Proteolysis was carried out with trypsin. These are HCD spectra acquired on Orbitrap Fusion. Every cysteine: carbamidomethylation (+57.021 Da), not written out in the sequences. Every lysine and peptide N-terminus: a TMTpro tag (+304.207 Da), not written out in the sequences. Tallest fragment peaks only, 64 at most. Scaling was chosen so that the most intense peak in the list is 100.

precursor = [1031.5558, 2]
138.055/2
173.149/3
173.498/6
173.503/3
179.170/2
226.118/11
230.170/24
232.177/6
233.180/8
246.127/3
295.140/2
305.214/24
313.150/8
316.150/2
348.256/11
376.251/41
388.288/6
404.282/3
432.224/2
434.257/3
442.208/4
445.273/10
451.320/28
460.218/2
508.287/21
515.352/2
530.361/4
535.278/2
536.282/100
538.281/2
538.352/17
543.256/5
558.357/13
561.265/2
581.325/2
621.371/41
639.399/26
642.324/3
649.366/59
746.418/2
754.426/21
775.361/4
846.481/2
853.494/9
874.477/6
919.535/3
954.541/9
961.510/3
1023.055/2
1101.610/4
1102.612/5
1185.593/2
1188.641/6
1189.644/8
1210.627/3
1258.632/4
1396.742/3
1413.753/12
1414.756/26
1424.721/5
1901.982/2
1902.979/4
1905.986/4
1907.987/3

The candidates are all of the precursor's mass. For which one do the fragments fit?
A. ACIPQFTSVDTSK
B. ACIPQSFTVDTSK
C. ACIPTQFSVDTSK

Choice B (ACIPQSFTVDTSK).

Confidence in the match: 99%
Fragment ions: 226.118: internal PQ | 295.140: internal PQS-H2O | 305.214: intact tag | 313.150: internal PQS | 316.150: internal TVD | 348.256: a_1 | 376.251: b_1 | 451.320: y_1 | 460.218: internal PQSF | 508.287: a_2 | 536.282: b_2 | 538.352: y_2 | 561.265: internal PQSFT | 621.371: a_3 | 639.399: y_3 | 649.366: b_3 | 746.418: b_4 | 754.426: y_4 | 846.481: a_5 | 853.494: y_5 | 874.477: b_5 | 954.541: y_6 | 961.510: b_6 | 1023.055: precursor-NH3^2 | 1101.610: y_7 | 1102.612: y_7 isotope | 1188.641: y_8 | 1189.644: y_8 isotope | 1413.753: y_10